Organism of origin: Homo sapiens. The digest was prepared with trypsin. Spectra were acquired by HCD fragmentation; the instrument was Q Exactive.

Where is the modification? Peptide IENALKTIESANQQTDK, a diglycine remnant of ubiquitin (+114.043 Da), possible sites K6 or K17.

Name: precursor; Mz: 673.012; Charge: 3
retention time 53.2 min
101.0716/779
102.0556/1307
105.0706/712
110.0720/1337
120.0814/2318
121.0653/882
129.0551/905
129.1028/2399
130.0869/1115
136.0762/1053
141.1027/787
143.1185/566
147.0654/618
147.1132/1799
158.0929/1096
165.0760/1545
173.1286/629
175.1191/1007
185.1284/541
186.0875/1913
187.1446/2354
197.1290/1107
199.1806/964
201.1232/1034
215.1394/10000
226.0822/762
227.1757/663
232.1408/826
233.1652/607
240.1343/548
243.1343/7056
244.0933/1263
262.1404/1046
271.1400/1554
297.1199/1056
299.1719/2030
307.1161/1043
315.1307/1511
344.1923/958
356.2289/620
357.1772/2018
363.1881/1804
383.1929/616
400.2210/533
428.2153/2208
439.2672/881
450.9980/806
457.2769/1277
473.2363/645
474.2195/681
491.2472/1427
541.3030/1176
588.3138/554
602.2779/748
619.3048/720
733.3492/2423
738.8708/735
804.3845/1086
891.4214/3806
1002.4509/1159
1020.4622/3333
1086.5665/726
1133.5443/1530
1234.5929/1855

Take y8 at 891.4214, y9 at 1020.4622 and y11 at 1234.5929: this evidence fits K6 and not K17. Answer: K6 (IENALK[GG]TIESANQQTDK).

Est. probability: 0.99
Fragment matches:
147.1132 y1
262.1404 y2
363.1881 y3
491.2472 y4
619.3048 y5
733.3492 y6
804.3845 y7
891.4214 y8
1020.4622 y9
1133.5443 y10
1234.5929 y11
738.8708 y12++
243.1343 b2
357.1772 b3
428.2153 b4
541.3030 b5
129.1028 y1-H2O
130.0869 y1-NH3
473.2363 y4-H2O
474.2195 y4-NH3
602.2779 y5-NH3
1002.4509 y9-H2O
215.1394 a2
400.2210 a4
158.0929 int(NA-CO)
185.1284 int(AL)
186.0875 int(NA)
226.0822 int(EN-H2O)
244.0933 int(EN)
297.1199 int(ENA-H2O)
299.1719 int(NAL)
315.1307 int(ENA)
344.1923 int(K[GG]T)
356.2289 int(LK[GG])
439.2672 int(LK[GG]T-H2O)
457.2769 int(LK[GG]T)
101.0716 immonium Q
102.0556 immonium E